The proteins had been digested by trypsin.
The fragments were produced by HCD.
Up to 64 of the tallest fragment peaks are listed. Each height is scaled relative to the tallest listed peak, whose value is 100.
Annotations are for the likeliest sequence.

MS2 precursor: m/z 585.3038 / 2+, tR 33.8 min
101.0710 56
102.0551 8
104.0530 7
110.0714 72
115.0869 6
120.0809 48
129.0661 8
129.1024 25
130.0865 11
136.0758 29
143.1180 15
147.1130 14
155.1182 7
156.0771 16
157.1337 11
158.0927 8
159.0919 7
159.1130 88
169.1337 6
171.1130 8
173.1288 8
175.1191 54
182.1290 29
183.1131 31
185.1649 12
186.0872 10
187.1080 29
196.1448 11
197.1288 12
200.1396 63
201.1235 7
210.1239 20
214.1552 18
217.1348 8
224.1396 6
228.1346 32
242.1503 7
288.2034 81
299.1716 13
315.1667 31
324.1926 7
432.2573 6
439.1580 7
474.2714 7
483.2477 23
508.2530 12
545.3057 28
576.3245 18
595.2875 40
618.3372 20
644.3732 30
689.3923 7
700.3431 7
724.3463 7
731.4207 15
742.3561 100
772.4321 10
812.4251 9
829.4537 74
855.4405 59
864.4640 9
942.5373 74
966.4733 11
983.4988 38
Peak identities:
ion	m/z
y1	175.12
y4	508.25
y5	595.29
y6	742.36
y7	855.44
y8	983.50
b2	187.11
b3	315.17
y1-NH3	158.09
y6-H2O	724.35
y8-NH3	966.47
y8-H2O++	483.25
a2	159.11
Imm-Q	101.07
Imm-M	104.05
Imm-F	120.08
What it could be:
1. SVQIFSTTMR | 0.99
Share of listed intensity explained: 39%